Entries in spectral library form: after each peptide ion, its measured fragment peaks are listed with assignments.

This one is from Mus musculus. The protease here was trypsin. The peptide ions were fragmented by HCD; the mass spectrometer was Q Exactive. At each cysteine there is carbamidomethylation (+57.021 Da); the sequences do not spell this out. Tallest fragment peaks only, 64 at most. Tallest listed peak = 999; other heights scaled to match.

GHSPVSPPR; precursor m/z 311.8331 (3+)
69.070 61
70.065 977 = imm P
72.081 999 = imm V
74.060 74
82.065 63
84.044 234
84.081 279
86.097 875
102.055 129
104.107 99
110.071 265 = imm H
112.087 74 = imm R-NH3
115.086 70
116.070 56
120.080 83
121.966 161
127.086 74
129.102 243
130.086 61
136.075 239
147.112 78
157.097 140 = internal-SP-CO
175.118 481 = y1
176.092 294
185.091 76 = internal-SP
185.115 141 = y3^2
195.087 235 = b2
195.148 173
198.874 73
204.815 579
224.989 100
225.625 183
234.097 53
242.964 101
243.000 103
249.097 77
255.144 77 = y2-NH3
260.875 92
264.001 52
264.108 141 = b3-H2O
270.959 103
270.996 69
272.171 337 = y2
282.119 264 = b3
283.837 64
283.890 63
289.006 92
295.067 61
299.002 52
302.888 53
318.068 159
320.135 62
326.696 72
327.074 75
345.223 72
349.160 99
350.144 90
369.224 367 = y3
379.170 93 = b4
444.291 61
456.255 341 = y4
478.239 69 = b5
492.182 68
515.328 81
ID confidence: 99%

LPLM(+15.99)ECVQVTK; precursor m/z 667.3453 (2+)
101.071 186 = imm Q
102.055 70 = imm E
110.071 125
120.081 77
128.106 164
129.102 460 = y1-H2O
130.086 366 = y1-NH3
136.075 177
147.112 581 = y1
169.133 74
173.128 337
175.118 83
180.101 73
183.112 124
183.148 999 = a2
187.143 138
197.128 123
201.122 243
204.401 529
211.143 653 = b2
215.138 182
226.118 67
230.149 132 = y2-H2O
243.133 97
248.160 557 = y2
262.139 276
296.196 108
347.228 204 = y3
358.178 174 = internal-PLM(+15.99)
375.223 74
458.260 69 = y4-NH3
475.286 149 = y4
487.222 143 = internal-PLM(+15.99)E
505.736 87 = y8^2
530.279 79 = y9-CH4SO^2
562.278 69 = y9^2
567.322 86
574.355 67 = y5
578.804 379 = y10-CH4SO^2
601.799 74 = y10-H2O^2
610.803 861 = y10^2
617.344 136
617.844 156
635.346 111 = p-CH4SO^2
647.249 79 = internal-PLM(+15.99)EC
734.382 202 = y6
746.319 87 = internal-PLM(+15.99)ECV
760.337 109 = b6
762.413 105
859.401 88 = b7
863.427 294 = y7
874.372 99
890.517 149
891.504 77
946.463 410 = y8-CH4SO
987.454 126 = b8
1010.461 385 = y8
1019.552 199
1059.547 258 = y9-CH4SO
1123.547 204 = y9
1132.631 249
1186.643 98
1233.681 81
1234.685 87
ID confidence: 99%

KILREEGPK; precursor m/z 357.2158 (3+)
74.060 45 = y1^2
84.044 130 = imm E-H2O
84.081 999 = imm K-NH3
85.065 28
86.096 288 = imm L/I
88.039 17
102.055 67 = imm E
104.107 78
110.071 76
112.086 22 = imm R-NH3
116.070 25
120.080 20
127.086 25
129.102 277 = y1-H2O
130.086 53 = y1-NH3
133.985 44
147.112 50 = y1
155.081 21
157.141 19
158.092 21
169.133 20 = b3-H2O^2
172.132 25
175.118 100
197.164 63
205.736 96
205.749 119
205.915 99
223.925 19
225.159 18 = b2-NH3
226.154 18 = y2-H2O
241.935 17
244.164 34 = y2
255.107 21
272.134 19
293.215 18
301.185 74 = y3
302.875 36
307.186 51
312.859 29
315.846 53
328.853 42
333.837 20
333.857 87
334.689 70
338.180 34
351.539 47 = p-NH3^3
370.207 38
376.718 20 = b6-NH3^2
391.228 18
397.182 18 = internal-REE-H2O
401.213 26
405.227 65 = b7-NH3^2
413.743 18 = b7^2
414.731 153 = y7^2
415.192 20 = internal-REE
471.273 278 = y8^2
528.277 19 = internal-LREE
585.297 78
613.363 33
641.359 39
698.384 118
700.359 24
809.444 22 = b7-NH3
813.440 21
ID confidence: 99%

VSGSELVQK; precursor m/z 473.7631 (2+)
70.065 208
72.081 999 = imm V
84.045 96 = imm E-H2O
84.081 159 = imm K-NH3
86.097 383 = imm L/I
87.055 36
101.071 40 = imm Q
102.055 30 = imm E
104.107 32
110.071 46
112.087 27
114.091 20
115.086 19
120.080 43
127.086 28
129.102 132 = y1-H2O
130.086 86 = y1-NH3
136.075 49
141.102 28
143.117 21
145.060 24 = internal-SG
147.112 94 = y1
158.092 42
159.112 235 = a2
175.118 188
181.096 24
187.107 107 = b2
199.070 25 = internal-SE-H2O
217.081 20 = internal-SE
218.149 21
226.117 64 = b3-H2O
228.133 39 = internal-VQ
239.149 22
240.133 26
243.133 23 = internal-EL
244.165 209 = y4^2
257.159 71 = y2-H2O
258.144 123 = y2-NH3
272.136 20
274.102 43 = internal-GSE
275.171 87 = y2
300.170 21 = y5-NH3^2
302.879 69
330.166 19 = internal-SEL
343.124 39
344.171 21
374.239 82 = y3
387.185 21 = internal-GSEL
403.163 28
411.224 20
427.769 23
441.748 36
456.208 26
486.254 33
487.322 49 = y4
545.290 19 = a6
555.272 25 = b6-H2O
573.286 38 = b6
616.366 31 = y5
687.897 29
703.396 30 = y6
760.419 127 = y7
799.431 19
847.448 126 = y8
ID confidence: 99%

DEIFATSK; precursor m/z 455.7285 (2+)
69.070 38
70.029 26
70.066 95
72.081 73
84.045 136 = imm E-H2O
84.081 166 = imm K-NH3
86.094 29
86.097 917 = imm L/I
86.100 22
88.039 167 = a1
98.024 38
101.071 28
102.055 155 = imm E
120.080 260 = imm F
129.102 187 = y1-H2O
130.050 27
130.086 90 = y1-NH3
131.117 24
136.075 38
145.096 25 = internal-AT-CO
147.112 203 = y1
157.060 52
171.076 35
172.060 34
173.092 39 = internal-AT
175.118 29
181.060 360
181.069 22
185.055 53
191.117 53 = internal-FA-CO
197.127 40
198.123 24
199.071 184
200.055 32
204.980 319
215.139 35
216.134 94 = y2-H2O
217.081 999 = a2
219.112 111 = internal-FA
225.122 26
228.050 22
233.164 97 = internal-IF-CO
234.144 342 = y2
242.112 24
245.076 786 = b2
261.159 115 = internal-IF
294.146 23
302.148 48 = internal-FAT-H2O
302.872 38
312.154 28
317.181 50 = y3-H2O
320.159 31 = internal-FAT
332.197 55 = internal-IFA
335.191 374 = y3
358.160 34 = b3
388.218 89 = y4-H2O
389.180 47
406.228 315 = y4
514.296 43
535.287 85 = y5-H2O
553.297 617 = y5
648.370 33 = y6-H2O
666.380 238 = y6
669.368 24
ID confidence: 99%